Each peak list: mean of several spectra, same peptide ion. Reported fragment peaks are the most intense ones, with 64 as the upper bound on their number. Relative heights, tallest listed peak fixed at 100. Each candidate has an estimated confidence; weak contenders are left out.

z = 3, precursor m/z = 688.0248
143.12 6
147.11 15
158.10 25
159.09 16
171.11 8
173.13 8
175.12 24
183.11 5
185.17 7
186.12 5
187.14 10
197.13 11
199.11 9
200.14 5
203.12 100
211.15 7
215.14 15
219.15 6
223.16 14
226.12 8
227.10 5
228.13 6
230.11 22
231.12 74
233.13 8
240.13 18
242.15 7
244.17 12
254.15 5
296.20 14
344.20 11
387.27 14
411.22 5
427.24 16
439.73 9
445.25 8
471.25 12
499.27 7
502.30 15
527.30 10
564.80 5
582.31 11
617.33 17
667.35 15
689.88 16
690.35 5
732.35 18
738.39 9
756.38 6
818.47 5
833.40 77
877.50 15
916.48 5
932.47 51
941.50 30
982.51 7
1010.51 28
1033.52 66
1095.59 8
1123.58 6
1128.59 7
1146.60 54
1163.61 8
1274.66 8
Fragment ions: y1 175.12; MVL internal 344.20; y3 387.27; MVLT internal 445.25; y4 502.30; y10-H2O(2+) 564.80; y5 617.33; y6 732.35; y7 833.40; y8 932.47; y9 1033.52; y10-H2O 1128.59; y10 1146.60
Potential peptides:
- VSTANGRMVLTVTDDDLVR (prob. 99%)
Mods: none
Formula: C85H148N26O31S
Calculated mass: 2061.0525 Da
Intensity explained: 35%
Cleavages seen: 9 of 18
Protein match: Diaminopimelate epimerase (dapF, P0A6K1)
Stretches of unproven order: V1-V9, L17-V18

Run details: The biological material was derived from Escherichia coli. MS2 fragmentation method: HCD.